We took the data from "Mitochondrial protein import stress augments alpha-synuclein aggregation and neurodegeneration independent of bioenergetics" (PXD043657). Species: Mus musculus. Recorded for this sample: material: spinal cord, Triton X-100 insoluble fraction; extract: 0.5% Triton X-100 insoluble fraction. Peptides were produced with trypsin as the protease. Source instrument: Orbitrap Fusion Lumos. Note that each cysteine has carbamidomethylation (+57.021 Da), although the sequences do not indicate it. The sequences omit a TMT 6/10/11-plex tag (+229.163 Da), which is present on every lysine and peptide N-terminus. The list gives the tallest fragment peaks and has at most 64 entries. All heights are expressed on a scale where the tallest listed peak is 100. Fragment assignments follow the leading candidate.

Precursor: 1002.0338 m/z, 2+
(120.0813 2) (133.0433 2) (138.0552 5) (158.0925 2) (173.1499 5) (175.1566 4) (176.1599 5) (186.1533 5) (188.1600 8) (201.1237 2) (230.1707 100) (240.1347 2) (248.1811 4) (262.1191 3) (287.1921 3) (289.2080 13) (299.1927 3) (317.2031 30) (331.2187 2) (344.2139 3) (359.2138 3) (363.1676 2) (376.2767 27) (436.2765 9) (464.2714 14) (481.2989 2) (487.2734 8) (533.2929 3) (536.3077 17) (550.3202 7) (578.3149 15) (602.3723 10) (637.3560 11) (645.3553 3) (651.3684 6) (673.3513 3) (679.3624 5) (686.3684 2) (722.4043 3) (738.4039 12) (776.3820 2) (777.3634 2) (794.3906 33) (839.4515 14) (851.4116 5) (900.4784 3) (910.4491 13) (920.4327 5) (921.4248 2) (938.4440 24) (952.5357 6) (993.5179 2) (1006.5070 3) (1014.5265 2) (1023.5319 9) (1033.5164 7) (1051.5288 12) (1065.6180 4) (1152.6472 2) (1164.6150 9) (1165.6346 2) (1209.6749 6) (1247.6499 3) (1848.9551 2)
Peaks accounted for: y1 +K (376.28), y2 +C (536.31), y3 +T (637.36), y4 +T (738.40), y5 +T (839.45), y6 +L (952.54), y7 +L (1065.62), y8 +S (1152.65), y9 +G (1209.67), b1 +S (317.20), b2 +F (464.27), b3 +N (578.31), b4 +T (679.36), b5 +D (794.39), b6 +G (851.41), b7 +S (938.44), b8 +L (1051.53), b9 +L (1164.62), b5-H2O (776.38), b5-NH3 (777.36), b7-H2O (920.43), b7-NH3 (921.42), b8-H2O (1033.52), b10-H2O (1247.65), a1 (289.21), a2 (436.28), a3 (550.32), a4 (651.37), a7 (910.45), a8 (1023.53), prec-NH3²⁺ (993.52), SL internal (201.12), FN internal (262.12), FNT internal (363.17), imm(F) (120.08), imm(C(cam)) (133.04), whole tag (230.17)
Likeliest peptide: SFNTDGSLLTTTCK
Match confidence: confident
PTMs: only the fixed ones | Theoretical neutral mass: 2002.0447 Da | Mass error: +4.2 ppm | Matched intensity: 81% | Bond coverage: 13 of 13 | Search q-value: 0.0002 | From protein: Coronin-2B (Coro2b, Q8BH44) | Position in protein: 187-200 | Protein's organism: Mus musculus | Cleavage: one end was not made by the enzyme | Residues the ladder does not order: none